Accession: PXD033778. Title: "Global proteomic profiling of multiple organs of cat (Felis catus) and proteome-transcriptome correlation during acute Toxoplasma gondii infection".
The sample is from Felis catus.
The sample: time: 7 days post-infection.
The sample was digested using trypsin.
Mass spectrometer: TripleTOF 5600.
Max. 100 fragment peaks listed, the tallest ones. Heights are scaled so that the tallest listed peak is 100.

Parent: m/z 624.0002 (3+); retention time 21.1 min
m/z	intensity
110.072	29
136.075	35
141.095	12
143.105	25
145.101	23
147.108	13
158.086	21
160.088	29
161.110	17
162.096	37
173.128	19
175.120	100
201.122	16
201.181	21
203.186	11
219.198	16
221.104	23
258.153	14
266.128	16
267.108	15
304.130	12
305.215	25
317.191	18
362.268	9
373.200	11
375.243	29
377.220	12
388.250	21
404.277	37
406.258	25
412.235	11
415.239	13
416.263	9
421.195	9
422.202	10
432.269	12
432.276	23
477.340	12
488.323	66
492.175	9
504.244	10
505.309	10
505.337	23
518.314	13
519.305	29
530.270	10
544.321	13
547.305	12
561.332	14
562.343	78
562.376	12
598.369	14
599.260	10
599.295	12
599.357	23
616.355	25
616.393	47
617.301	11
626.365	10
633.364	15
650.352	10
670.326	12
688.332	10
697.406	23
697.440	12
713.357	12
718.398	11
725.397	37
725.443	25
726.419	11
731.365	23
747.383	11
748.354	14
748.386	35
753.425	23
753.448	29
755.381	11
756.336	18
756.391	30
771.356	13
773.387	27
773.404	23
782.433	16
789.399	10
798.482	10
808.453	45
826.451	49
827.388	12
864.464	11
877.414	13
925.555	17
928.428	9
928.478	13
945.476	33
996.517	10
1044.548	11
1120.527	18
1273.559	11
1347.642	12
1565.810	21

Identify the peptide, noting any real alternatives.
[iTRAQ8plex]-TVGYTVTAPEDTRR [near certain]

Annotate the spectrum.
175.120  y1 +R
432.269  y3 +TR
547.305  y4 +D
773.387  y6 +PE
945.476  y8 +TA
1044.548  y9 +V
406.258  b1 +[iTRAQ8plex]-T
505.337  b2 +V
562.343  b3 +G
826.451  b5 +YT
415.239  y3-NH3
530.270  y4-NH3
755.381  y6-H2O
827.388  y7-NH3
1347.642  y12-H2O
808.453  b5-H2O
477.340  a2
136.075  imm. Y
305.215  whole tag

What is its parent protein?
Phosphomannomutase (PMM2, A0ABI7WP65), residues 226 to 239.